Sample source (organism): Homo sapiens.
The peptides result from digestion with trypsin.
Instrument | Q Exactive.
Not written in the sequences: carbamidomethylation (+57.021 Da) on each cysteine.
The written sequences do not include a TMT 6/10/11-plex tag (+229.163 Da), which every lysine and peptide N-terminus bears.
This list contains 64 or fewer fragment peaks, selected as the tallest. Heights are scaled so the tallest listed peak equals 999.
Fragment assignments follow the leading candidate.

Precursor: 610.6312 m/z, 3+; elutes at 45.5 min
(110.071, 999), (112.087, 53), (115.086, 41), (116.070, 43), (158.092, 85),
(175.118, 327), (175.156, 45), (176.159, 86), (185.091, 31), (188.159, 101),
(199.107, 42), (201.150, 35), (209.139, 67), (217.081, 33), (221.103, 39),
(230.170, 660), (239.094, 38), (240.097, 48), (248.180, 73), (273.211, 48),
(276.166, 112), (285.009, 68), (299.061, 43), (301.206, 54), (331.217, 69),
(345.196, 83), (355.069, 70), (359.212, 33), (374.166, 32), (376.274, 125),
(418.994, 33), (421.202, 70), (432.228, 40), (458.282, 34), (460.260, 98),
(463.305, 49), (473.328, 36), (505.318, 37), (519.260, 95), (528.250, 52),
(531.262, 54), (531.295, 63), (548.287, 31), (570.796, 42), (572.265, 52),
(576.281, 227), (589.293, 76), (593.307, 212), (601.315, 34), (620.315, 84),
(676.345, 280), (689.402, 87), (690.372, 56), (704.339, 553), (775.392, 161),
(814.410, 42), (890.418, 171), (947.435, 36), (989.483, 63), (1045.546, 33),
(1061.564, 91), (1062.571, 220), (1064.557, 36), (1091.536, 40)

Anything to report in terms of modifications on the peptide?
Yes, the peptide carries deamidation on Q14.

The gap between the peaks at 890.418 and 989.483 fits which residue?
With a residue mass of 99.068, valine (V) matches the gap of 99.065.

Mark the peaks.
mz,ion
175.118,y(1) +R
589.293,y(5)
775.392,y(7) +VS
890.418,y(8) +D
989.483,y(9) +V
345.196,b(1) +D
432.228,b(2) +S
519.260,b(3) +S
576.281,b(4) +G
704.339,b(5) +Q
421.202,b(6)++ +H
528.250,b(8)++ +VD
158.092,y(1)-NH3
374.166,y(3)-NH3
572.265,y(5)-NH3
548.287,a(4)
676.345,a(5)
185.091,SP internal
199.107,PT internal
217.081,SQ[Deamidated] internal
110.071,H immonium
112.087,R-NH3 immonium
230.170,cleaved tag

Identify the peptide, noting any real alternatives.
DSSGQHVDVSPTSQ[Deamidated]R (prob. 0.98)

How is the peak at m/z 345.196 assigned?
At m/z 345.196: b(1), corresponding to the first residue (D), charge 1+.

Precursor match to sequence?
Calculation gives m/z 610.6324, hence an error of -2.0 ppm.

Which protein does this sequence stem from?
Aconitate hydratase, mitochondrial (ACO2, Q99798), residues 550 to 564.